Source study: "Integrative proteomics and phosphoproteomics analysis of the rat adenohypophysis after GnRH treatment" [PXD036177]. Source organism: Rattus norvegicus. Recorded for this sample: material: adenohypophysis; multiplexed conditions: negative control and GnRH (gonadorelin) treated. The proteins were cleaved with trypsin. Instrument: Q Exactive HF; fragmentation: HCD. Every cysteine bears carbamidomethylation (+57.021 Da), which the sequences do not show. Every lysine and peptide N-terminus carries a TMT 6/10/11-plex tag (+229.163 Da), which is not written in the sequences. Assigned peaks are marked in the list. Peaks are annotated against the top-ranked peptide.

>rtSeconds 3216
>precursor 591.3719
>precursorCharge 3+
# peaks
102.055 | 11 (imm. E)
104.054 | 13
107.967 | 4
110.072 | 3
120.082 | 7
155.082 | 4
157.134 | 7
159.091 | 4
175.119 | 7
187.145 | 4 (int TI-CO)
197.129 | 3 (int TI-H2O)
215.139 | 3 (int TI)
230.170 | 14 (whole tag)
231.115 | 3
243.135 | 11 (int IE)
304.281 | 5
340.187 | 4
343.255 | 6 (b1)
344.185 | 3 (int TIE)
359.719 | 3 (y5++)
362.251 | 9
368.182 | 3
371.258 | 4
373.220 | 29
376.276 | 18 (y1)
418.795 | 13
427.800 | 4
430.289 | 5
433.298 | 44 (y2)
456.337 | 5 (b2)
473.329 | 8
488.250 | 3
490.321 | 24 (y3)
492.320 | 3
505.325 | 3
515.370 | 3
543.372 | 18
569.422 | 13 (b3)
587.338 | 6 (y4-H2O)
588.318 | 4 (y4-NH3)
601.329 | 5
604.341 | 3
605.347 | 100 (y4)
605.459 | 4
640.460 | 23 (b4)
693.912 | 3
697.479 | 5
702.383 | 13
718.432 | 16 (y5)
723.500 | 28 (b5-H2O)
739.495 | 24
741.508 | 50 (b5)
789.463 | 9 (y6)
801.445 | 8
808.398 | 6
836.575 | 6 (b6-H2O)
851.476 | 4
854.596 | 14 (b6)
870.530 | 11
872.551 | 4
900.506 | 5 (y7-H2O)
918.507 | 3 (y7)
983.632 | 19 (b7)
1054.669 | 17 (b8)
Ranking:
1. LLLATIEAIN[Deamidated]GGK [99%]
Chemical formula: C75[13C]8H144N16[15N]2O23
Theoretical neutral mass: 1771.0861 Da
Error: +4.4 ppm
Intensity explained: 64%
Bonds covered: 12 of 12
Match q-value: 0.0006
Organism: Rattus norvegicus